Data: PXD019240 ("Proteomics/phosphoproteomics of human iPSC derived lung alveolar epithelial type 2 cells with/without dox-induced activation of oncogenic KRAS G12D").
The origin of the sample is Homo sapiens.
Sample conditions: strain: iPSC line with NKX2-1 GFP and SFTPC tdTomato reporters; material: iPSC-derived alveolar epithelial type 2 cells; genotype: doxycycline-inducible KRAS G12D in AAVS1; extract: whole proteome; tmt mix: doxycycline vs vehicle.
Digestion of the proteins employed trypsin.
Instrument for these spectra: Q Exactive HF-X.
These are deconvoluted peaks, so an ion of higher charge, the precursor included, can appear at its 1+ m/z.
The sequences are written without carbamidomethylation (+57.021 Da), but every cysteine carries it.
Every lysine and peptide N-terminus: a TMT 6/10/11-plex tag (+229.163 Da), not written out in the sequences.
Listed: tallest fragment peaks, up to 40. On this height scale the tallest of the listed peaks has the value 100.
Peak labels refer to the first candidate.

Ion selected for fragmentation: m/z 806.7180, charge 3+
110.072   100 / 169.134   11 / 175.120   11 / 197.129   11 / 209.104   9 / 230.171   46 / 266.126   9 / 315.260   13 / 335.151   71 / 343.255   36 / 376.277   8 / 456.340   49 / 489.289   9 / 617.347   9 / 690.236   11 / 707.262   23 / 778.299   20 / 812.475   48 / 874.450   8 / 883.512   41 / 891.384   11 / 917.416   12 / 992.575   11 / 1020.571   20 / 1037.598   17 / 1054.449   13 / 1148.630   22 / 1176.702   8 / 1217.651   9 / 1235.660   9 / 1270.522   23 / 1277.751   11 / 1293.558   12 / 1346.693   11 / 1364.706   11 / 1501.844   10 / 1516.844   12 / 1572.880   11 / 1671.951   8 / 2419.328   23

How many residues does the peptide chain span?
The peptide has 19 residues.

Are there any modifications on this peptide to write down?
No.

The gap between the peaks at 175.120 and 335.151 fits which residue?
The observed gap, 160.031, agrees with the residue mass of cysteine (C) with carbamidomethylation, 160.031.

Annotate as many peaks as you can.
m/z 175.120: y1
m/z 335.151: y2
m/z 707.262: y5
m/z 778.299: y6
m/z 891.384: y7
m/z 1054.449: y8
m/z 1270.522: y10
m/z 343.255: b1
m/z 456.340: b2
m/z 812.475: b6
m/z 883.512: b7
m/z 1020.571: b8
m/z 1148.630: b9
m/z 1235.660: b10
m/z 1364.706: b11
m/z 690.236: y5-NH3
m/z 1217.651: b10-H2O
m/z 1346.693: b11-H2O
m/z 315.260: a1
m/z 992.575: a8
m/z 209.104: int(AH)
m/z 266.126: int(HQ)
m/z 110.072: H immonium
m/z 230.171: intact tag

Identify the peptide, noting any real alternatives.
IIPSGDAHQSEYIAPCDCR [very high]